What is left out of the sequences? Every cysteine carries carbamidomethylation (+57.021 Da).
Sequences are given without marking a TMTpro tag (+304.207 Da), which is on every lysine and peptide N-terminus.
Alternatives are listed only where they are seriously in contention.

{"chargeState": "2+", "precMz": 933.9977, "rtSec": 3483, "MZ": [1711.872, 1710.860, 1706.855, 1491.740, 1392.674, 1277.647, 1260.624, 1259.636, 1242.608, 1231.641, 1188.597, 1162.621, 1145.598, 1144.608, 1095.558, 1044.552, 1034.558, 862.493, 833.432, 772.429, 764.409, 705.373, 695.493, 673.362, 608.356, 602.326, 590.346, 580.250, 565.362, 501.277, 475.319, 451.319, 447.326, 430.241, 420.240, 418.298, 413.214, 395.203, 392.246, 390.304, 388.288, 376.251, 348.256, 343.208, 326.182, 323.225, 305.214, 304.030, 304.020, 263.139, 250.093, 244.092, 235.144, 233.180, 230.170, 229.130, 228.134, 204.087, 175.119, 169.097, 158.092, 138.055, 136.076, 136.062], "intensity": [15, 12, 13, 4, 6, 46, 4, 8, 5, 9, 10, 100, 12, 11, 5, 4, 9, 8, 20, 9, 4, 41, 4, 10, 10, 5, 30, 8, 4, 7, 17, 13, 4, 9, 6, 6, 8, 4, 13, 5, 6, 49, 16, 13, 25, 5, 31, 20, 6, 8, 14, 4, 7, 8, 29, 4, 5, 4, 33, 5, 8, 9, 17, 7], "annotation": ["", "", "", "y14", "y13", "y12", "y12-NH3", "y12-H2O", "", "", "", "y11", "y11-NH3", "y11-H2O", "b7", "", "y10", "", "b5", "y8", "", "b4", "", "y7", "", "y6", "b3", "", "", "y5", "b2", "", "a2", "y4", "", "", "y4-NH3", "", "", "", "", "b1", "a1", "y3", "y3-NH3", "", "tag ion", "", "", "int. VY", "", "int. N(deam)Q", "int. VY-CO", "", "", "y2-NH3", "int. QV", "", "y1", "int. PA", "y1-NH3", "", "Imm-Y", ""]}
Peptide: AVDN(deam)QVYVATASPAR, probability 0.99
Calculated monoisotopic mass: 1865.9808 Da
Error: +0.0 ppm
Matched intensity: 69%
Cleavages seen: 12 of 14
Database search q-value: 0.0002
Protein's organism: Rattus norvegicus
Measured neutral mass: 1865.981 Da
Order not fixed by the main ion series: V6-Y7, P13-A14

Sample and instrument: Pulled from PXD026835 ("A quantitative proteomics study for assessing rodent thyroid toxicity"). Material from Rattus norvegicus was analysed. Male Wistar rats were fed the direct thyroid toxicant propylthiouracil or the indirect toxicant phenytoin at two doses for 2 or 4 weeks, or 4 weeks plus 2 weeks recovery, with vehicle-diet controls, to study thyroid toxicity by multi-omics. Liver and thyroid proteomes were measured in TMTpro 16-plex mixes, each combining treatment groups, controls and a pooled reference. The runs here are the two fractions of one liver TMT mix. The sample: strain: Wistar (RjHan:WI), male; material: liver; fraction: 2. Enzyme used for proteolysis: trypsin. Mass spectrometer Q Exactive HF, fragmentation HCD.